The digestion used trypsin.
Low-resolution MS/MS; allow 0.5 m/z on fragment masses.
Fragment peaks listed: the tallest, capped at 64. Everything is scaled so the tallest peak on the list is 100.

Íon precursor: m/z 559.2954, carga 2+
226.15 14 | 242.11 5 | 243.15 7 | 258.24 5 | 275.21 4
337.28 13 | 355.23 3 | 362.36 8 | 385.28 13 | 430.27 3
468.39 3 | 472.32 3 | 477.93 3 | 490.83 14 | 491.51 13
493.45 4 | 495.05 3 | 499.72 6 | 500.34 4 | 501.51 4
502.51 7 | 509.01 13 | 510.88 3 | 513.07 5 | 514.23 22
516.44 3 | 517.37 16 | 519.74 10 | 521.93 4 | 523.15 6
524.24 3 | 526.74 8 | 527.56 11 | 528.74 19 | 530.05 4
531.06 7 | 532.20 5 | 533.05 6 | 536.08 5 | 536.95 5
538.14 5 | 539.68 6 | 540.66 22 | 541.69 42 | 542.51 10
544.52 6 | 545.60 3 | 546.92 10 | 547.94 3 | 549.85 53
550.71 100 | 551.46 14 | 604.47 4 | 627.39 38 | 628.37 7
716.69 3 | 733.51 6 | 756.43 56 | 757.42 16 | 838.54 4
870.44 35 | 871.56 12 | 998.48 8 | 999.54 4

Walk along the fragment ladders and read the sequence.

Charge 2+ and m/z 559.2954 put the neutral mass of the precursor at 1116.576 Da.

y fragments, read from the C-terminus, starting with one water and one proton (19.018):
y? 362.36: +343.34 = a gap, left open
y? 604.47: +242.11 = a mass that would fit E + L/I, or K/Q + N
y? 733.51: +129.04 = E
Spacing between the final y ion and MH+: 384.07 = a gap, left open

b series, N-terminal end first, starting from the mass of a proton (1.007):
b? 385.28: +384.27 = a gap, left open
b? 514.23: +128.95 = E
b? 627.39: +113.16 = L/I
b? 756.43: +129.04 = E
b? 870.44: +114.01 = N
b? 998.48: +128.04 = K/Q
Subtracting water and the last b ion from MH+: 101.09 = T

From these steps alone: <gap 384.27>ELEN(K/Q)T. Read L as L or I.

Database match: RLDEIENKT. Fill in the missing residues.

384.27 = RLD (calculated 384.212)
Peptide mass: 1116.578 Da (calculated).

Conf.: 0.99
Fragment assignments: 362.36 -> y3+, 385.28 -> b3+, 514.23 -> b4+, 550.71 -> prec-H2O++, 604.47 -> y5+, 627.39 -> b5+, 628.37 -> b5+ M+1, 733.51 -> y6+, 756.43 -> b6+, 757.42 -> b6+ M+1, 870.44 -> b7+, 871.56 -> b7+ M+1, 998.48 -> b8+, 999.54 -> b8+ M+1